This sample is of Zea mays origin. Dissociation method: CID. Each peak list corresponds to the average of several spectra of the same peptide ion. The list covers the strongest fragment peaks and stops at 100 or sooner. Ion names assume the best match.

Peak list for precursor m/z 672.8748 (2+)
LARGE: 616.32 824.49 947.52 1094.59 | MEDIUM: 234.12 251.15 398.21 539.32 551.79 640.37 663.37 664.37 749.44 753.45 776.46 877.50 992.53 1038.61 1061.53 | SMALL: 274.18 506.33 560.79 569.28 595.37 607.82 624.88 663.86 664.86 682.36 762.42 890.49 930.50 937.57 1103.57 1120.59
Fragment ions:
| m/z | ion |
|---|---|
| 274.18 | y2 |
| 663.37 | y5 |
| 776.46 | y6 |
| 890.49 | y7 |
| 947.52 | y8 |
| 1094.59 | y9 |
| 616.32 | y10²⁺ |
| 251.15 | b2 |
| 398.21 | b3 |
| 569.28 | b5 |
| 682.36 | b6 |
| 930.50 | y8-NH3 |
| 607.82 | y10-NH3²⁺ |
| 663.86 | parent-H2O²⁺ |
| 664.37 | y5 13C |
Peptide: IHFGNLFLEVR 99%
Modified residues: none
Explained intensity: 60%
Bond coverage: 7 of 10